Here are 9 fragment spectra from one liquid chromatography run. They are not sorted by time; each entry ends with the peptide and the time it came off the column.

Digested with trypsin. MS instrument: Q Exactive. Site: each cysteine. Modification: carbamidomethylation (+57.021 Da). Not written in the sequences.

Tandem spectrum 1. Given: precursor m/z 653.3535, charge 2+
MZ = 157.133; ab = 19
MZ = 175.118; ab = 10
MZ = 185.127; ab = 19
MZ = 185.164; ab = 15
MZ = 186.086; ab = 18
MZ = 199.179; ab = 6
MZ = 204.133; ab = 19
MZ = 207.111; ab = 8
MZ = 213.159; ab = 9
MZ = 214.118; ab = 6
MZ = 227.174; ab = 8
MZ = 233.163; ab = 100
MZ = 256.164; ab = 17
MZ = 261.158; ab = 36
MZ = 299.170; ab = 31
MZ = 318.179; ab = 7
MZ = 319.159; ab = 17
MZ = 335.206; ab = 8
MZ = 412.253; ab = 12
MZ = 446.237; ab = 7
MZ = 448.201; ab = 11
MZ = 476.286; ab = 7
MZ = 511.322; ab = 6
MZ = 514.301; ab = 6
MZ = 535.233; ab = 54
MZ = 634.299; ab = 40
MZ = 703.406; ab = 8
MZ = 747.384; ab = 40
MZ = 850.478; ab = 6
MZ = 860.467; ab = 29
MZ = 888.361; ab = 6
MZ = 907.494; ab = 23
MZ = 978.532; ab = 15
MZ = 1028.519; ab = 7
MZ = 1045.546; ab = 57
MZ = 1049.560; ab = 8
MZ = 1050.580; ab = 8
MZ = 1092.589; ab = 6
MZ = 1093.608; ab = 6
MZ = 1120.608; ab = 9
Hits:
  FLGQLLVSEDGK: 0.99
Annotated peaks: 185.164 is internal-LV-28; 186.086 is internal-GQ; 199.179 is internal-LL-28; 204.133 is y2; 213.159 is internal-LV; 227.174 is internal-LL; 233.163 is a2; 261.158 is b2; 299.170 is internal-LGQ; 318.179 is b3; 319.159 is y3; 412.253 is internal-LGQL; 446.237 is b4; 448.201 is y4; 535.233 is y5; 634.299 is y6; 747.384 is y7; 860.467 is y8; 1028.519 is y10-17; 1045.546 is y10
RT (min): 90.8

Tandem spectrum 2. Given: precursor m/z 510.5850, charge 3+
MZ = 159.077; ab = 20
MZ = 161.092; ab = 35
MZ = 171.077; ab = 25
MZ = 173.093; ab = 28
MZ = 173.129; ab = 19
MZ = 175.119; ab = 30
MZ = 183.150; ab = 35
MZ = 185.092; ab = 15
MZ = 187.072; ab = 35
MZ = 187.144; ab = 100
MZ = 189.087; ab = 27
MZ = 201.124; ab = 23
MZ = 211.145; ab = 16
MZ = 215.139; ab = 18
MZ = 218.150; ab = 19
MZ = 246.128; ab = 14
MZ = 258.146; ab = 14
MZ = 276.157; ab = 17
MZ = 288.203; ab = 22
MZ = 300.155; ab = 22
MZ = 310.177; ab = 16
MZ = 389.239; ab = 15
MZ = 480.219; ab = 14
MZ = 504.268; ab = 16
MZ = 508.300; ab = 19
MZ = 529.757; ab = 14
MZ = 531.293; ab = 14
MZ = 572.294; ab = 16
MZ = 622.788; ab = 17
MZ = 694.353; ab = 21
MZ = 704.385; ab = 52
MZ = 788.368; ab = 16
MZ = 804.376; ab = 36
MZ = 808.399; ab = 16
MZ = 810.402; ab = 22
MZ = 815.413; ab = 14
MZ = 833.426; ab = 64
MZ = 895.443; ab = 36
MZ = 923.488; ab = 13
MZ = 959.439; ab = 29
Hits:
  ATIGEVGNSEHM(ox)LR: 0.98
Annotated peaks: 173.093 is b2; 175.119 is y1; 288.203 is y2; 480.219 is y8^2; 508.300 is y4-64; 529.757 is y9^2; 572.294 is y4; 622.788 is y11^2; 788.368 is y6; 895.443 is y8-64; 959.439 is y8
RT (min): 42.4

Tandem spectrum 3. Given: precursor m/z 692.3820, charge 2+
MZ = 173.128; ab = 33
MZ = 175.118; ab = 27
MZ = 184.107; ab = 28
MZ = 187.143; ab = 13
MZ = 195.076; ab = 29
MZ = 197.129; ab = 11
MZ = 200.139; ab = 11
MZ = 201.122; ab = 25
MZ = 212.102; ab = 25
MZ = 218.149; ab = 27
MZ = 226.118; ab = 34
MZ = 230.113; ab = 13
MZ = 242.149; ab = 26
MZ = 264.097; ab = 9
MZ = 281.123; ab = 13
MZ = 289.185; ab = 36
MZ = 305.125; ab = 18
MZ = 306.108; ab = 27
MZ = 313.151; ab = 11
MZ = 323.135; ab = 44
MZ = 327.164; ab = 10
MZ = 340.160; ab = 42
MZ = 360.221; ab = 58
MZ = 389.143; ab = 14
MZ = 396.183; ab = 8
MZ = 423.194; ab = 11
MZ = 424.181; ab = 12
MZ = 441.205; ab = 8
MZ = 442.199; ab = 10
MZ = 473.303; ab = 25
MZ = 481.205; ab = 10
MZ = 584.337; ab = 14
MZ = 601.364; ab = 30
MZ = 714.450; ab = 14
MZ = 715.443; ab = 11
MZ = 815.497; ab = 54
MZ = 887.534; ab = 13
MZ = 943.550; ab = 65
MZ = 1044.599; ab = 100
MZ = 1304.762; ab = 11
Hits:
  NPQTGATIQIAAAK: 0.99
Annotated peaks: 184.107 is a2; 195.076 is b2-17; 200.139 is y2-18; 201.122 is y2-17; 212.102 is b2; 218.149 is y2; 226.118 is internal-PQ; 230.113 is internal-QT; 242.149 is internal-IQ; 289.185 is y3; 323.135 is b3-17; 327.164 is internal-PQT; 340.160 is b3; 360.221 is y4; 423.194 is b4-18; 424.181 is b4-17; 441.205 is b4; 473.303 is y5; 481.205 is b5-17; 584.337 is y6-17; 601.364 is y6; 714.450 is y7; 815.497 is y8; 943.550 is y10; 1044.599 is y11
RT (min): 50.7

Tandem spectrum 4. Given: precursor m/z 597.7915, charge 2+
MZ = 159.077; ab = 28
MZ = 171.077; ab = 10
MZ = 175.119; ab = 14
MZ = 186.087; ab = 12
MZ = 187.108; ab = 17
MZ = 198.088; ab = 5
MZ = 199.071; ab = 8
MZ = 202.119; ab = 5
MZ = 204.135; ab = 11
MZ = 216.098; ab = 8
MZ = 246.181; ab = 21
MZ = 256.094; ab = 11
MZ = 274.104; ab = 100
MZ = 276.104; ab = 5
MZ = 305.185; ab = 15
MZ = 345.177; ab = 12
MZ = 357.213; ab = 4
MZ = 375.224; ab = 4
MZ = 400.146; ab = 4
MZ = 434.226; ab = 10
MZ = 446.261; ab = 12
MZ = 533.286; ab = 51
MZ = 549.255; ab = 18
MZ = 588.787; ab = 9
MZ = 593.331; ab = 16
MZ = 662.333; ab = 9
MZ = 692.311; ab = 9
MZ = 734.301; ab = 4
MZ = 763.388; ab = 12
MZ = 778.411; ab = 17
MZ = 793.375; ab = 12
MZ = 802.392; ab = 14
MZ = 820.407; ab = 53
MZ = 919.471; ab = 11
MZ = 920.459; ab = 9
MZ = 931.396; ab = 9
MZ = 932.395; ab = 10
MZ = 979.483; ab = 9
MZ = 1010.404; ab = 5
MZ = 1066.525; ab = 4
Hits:
  QSGGSGQFAEVK: 0.99
Annotated peaks: 198.088 is b2-18; 199.071 is b2-17; 216.098 is b2; 246.181 is y2; 256.094 is b3-17; 357.213 is y3-18; 375.224 is y3; 400.146 is b5-17; 446.261 is y4; 588.787 is parent-18^2; 593.331 is y5; 778.411 is y7; 931.396 is b10-18; 932.395 is b10-18 13C; 979.483 is y10; 1066.525 is y11
RT (min): 34.3

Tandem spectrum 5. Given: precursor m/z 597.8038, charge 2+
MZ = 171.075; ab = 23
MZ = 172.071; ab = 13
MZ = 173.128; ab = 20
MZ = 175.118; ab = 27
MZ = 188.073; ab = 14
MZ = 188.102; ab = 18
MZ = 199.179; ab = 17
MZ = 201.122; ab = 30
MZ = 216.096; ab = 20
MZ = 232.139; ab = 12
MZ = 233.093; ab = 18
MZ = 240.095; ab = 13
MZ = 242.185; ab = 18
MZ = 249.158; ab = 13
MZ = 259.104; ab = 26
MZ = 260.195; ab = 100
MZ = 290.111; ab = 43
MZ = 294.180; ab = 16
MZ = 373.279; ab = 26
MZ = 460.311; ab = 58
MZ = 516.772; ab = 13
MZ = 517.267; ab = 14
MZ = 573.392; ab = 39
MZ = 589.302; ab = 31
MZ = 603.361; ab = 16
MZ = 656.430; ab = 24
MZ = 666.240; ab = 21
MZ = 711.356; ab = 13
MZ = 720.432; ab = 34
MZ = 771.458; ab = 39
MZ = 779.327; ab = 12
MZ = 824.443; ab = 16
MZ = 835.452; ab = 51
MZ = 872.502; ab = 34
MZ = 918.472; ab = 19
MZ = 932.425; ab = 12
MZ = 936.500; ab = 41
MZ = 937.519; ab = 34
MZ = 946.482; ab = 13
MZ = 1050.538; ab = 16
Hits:
  SGNTDM(ox)LSILK: 0.99
Annotated peaks: 172.071 is internal-GN; 173.128 is internal-LS-28; 188.102 is internal-NT-28; 201.122 is internal-LS; 216.096 is internal-NT; 242.185 is y2-18; 259.104 is b3; 260.195 is y2; 373.279 is y3; 460.311 is y4; 516.772 is y9-18^2; 517.267 is y9-17^2; 573.392 is y5; 656.430 is y6-64; 720.432 is y6; 771.458 is y7-64; 835.452 is y7; 872.502 is y8-64; 936.500 is y8; 1050.538 is y9
RT (min): 65.4

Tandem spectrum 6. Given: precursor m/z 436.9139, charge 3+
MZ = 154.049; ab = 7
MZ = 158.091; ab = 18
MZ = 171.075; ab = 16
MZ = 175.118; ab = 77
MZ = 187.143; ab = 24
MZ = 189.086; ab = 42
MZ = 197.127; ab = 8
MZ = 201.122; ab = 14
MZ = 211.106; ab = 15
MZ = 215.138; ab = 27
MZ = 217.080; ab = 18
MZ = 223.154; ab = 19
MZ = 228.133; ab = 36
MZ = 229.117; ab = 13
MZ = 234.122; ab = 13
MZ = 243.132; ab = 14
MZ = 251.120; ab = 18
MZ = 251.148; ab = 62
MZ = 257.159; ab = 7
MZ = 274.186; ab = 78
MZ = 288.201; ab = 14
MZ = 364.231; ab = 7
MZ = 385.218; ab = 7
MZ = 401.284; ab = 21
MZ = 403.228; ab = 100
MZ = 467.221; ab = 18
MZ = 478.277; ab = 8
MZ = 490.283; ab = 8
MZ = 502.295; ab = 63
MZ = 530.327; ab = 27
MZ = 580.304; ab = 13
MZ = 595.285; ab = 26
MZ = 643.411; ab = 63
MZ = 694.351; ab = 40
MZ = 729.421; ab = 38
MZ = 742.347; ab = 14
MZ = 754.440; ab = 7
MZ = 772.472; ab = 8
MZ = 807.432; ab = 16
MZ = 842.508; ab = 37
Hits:
  SELHLNIVEVR: 0.99
Annotated peaks: 158.091 is y1-17; 175.118 is y1; 189.086 is a2; 201.122 is internal-VE-28; 211.106 is internal-VE-18; 215.138 is internal-EL-28; 217.080 is b2; 223.154 is internal-LH-28; 228.133 is internal-LN; 229.117 is internal-VE; 243.132 is internal-EL; 251.148 is internal-LH; 257.159 is y2-17; 274.186 is y2; 364.231 is internal-LHL; 385.218 is y3-18; 403.228 is y3; 467.221 is b4; 478.277 is internal-LHLN; 490.283 is y8^2; 502.295 is y4; 580.304 is b5; 694.351 is b6; 729.421 is y6; 807.432 is b7; 842.508 is y7
RT (min): 75.3

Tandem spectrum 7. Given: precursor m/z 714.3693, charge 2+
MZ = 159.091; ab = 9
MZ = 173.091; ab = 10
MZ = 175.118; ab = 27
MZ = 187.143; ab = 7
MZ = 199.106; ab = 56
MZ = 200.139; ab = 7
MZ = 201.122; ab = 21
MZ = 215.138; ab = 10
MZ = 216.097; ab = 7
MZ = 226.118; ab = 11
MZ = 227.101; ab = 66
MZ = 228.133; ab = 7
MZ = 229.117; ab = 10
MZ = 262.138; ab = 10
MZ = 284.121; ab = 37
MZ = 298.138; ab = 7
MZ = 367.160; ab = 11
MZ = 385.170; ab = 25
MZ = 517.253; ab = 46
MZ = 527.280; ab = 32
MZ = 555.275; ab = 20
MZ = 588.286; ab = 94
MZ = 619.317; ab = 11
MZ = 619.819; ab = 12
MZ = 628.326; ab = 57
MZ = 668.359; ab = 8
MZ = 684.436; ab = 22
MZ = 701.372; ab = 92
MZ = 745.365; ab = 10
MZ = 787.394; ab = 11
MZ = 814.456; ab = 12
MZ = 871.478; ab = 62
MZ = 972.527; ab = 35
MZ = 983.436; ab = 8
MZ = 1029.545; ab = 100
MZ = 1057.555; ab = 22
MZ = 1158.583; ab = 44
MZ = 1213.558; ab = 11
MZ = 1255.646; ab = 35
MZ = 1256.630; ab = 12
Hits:
  TAPEGTGIIAGGPMR: 0.99
Annotated peaks: 173.091 is b2; 175.118 is y1; 199.106 is internal-PE-28; 216.097 is internal-GTG; 227.101 is internal-PE; 284.121 is internal-PEG; 298.138 is internal-APE; 385.170 is internal-PEGT; 517.253 is y5; 555.275 is internal-PEGTGI; 588.286 is y6; 619.317 is y13-18^2; 619.819 is y13-18^2 13C; 628.326 is y13^2; 701.372 is y7; 814.456 is y8; 871.478 is y9; 972.527 is y10; 1029.545 is y11; 1158.583 is y12; 1255.646 is y13
RT (min): 62.7

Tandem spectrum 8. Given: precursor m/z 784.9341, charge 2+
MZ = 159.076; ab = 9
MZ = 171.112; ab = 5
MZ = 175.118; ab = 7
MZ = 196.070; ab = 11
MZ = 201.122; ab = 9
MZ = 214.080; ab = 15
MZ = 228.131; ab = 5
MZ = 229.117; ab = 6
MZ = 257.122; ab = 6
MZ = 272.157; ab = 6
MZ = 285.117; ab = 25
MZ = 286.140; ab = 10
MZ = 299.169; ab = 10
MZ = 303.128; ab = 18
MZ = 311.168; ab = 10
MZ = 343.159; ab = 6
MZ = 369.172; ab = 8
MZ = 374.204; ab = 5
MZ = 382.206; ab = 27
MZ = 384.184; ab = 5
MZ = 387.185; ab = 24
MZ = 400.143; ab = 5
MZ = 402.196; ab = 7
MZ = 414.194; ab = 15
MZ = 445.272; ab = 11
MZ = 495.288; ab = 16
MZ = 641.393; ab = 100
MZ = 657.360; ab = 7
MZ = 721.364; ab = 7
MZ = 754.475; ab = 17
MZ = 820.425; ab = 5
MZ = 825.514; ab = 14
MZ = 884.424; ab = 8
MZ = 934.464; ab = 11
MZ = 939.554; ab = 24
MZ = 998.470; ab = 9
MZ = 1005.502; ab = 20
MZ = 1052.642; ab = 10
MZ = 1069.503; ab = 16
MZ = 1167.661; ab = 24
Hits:
  GSSAVDLNAIPVNAIK: 0.99
Annotated peaks: 171.112 is internal-AV; 201.122 is internal-DL-28; 214.080 is b3-18; 228.131 is internal-LN; 229.117 is internal-DL; 285.117 is b4-18; 299.169 is internal-LNA; 303.128 is b4; 311.168 is internal-PVN; 343.159 is internal-DLN; 382.206 is internal-PVNA; 384.184 is b5-18; 402.196 is b5; 414.194 is internal-DLNA; 445.272 is y4; 495.288 is internal-PVNAI; 641.393 is y6; 754.475 is y7; 825.514 is y8; 939.554 is y9; 1052.642 is y10; 1167.661 is y11
Probably co-isolated: TGLDIANYTANIM(ox)R (2+), giving 159.076 is b2; 175.118 is y1; 272.157 is b3; 387.185 is b4; 721.364 is y6; 884.424 is y7; 998.470 is y8; 1069.503 is y9
RT (min): 85.3

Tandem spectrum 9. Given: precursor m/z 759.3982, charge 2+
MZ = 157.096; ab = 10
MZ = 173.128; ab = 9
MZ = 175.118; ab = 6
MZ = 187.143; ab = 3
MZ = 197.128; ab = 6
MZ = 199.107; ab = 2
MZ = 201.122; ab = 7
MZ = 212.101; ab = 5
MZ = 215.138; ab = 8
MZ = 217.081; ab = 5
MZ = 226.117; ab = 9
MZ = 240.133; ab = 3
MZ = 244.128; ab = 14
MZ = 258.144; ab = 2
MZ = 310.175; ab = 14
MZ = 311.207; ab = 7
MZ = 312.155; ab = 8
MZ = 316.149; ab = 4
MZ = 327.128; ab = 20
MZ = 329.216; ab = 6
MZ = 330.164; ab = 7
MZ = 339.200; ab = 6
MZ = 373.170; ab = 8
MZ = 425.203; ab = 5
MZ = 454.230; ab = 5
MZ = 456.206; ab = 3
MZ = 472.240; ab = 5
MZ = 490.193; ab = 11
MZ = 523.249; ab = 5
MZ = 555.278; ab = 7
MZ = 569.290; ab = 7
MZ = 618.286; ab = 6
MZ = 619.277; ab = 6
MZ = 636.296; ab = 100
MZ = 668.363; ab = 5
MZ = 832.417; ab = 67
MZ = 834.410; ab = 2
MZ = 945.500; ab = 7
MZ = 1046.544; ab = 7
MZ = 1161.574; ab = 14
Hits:
  VGSIDTLPVPNDYK: 0.99
Annotated peaks: 157.096 is b2; 173.128 is internal-SI-28; 187.143 is internal-TL-28; 197.128 is internal-PV; 201.122 is internal-SI; 212.101 is internal-PN; 215.138 is internal-TL; 217.081 is internal-DT; 226.117 is b3-18; 240.133 is internal-GSI-18; 244.128 is b3; 258.144 is internal-GSI; 310.175 is y2; 312.155 is internal-IDT-18; 316.149 is internal-SID; 327.128 is internal-PND; 330.164 is internal-IDT; 339.200 is b4-18; 373.170 is internal-GSID; 425.203 is y3; 454.230 is b5-18; 472.240 is b5; 490.193 is internal-PNDY; 523.249 is internal-PVPND; 555.278 is b6-18; 618.286 is y5-18; 636.296 is y5; 668.363 is b7-18; 832.417 is y7; 945.500 is y8; 1046.544 is y9; 1161.574 is y10
RT (min): 76.5